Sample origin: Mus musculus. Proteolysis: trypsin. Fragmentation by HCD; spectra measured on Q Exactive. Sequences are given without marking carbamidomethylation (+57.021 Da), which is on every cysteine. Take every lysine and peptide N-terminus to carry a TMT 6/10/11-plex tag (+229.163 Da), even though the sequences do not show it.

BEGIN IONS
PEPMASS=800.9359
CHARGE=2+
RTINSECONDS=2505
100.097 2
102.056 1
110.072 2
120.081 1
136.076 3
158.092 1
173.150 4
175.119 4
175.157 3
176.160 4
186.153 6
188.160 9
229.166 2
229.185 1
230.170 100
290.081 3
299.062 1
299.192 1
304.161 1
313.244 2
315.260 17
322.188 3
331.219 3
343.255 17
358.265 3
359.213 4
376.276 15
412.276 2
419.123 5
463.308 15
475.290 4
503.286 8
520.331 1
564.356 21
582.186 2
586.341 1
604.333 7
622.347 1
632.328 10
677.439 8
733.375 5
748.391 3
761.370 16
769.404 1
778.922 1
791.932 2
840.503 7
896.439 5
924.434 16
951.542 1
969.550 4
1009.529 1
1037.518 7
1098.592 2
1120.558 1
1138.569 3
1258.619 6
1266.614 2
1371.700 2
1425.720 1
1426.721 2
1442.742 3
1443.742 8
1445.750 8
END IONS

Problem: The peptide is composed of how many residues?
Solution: Peptide length = 9 residues.

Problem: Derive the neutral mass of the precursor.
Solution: Taking the proton mass 1.00728 off the m/z and then multiplying by 2 gives 1599.857 Da.

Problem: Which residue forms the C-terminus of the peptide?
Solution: Lysine (K)

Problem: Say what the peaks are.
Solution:
  376.28 y1
  463.31 y2
  564.36 y3
  677.44 y4
  840.50 y5
  969.55 y6
  1098.59 y7
  1258.62 y8
  343.26 b1
  503.29 b2
  632.33 b3
  761.37 b4
  924.43 b5
  1037.52 b6
  1138.57 b7
  358.27 y1-H2O
  951.54 y6-H2O
  1120.56 b7-H2O
  315.26 a1
  475.29 a2
  604.33 a3
  733.38 a4
  896.44 a5
  1009.53 a6
  791.93 p-H2O 2+
  290.08 int(CE)
  419.12 int(CEE)
  582.19 int(CEEY)
  102.06 E immonium
  136.08 Y immonium
  230.17 cleaved tag

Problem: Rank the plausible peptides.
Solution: ICEEYITSK [0.99]